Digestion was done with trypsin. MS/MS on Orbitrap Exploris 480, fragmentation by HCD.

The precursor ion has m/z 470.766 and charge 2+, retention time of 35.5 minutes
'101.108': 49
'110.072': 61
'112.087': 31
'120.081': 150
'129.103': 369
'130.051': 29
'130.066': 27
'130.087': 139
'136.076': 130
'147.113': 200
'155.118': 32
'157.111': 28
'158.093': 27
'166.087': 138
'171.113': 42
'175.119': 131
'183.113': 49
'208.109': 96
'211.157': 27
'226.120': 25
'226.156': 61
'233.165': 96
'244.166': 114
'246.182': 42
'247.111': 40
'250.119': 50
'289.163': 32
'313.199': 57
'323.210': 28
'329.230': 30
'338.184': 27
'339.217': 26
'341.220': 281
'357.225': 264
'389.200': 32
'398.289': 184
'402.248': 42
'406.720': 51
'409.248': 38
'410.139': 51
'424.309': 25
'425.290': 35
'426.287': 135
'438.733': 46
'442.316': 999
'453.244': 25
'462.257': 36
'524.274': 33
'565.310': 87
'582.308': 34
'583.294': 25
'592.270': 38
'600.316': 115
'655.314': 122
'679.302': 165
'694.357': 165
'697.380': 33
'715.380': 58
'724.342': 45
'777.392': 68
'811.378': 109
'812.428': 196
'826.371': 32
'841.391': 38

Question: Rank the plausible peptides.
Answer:
1. KPSWTPPK	firm

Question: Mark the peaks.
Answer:
mz,ion
147.113,y1+
244.166,y2+
341.220,y3+
715.380,y6+
812.428,y7+
406.720,y7++
226.156,b2+
600.316,b5+
129.103,y1-H2O+
130.087,y1-NH3+
323.210,y3-H2O+
582.308,b5-H2O+
583.294,b5-NH3+
777.392,b7-NH3+
389.200,b7-NH3++
101.108,a1+
462.257,p-NH3++
Likely also present: VM[Oxidation]EYINR [z=2] - y1+ 175.119, b2+ 247.111, y2+ 289.163, y3+ 402.248, y4+ 565.310, y5+ 694.357, y6+ 841.391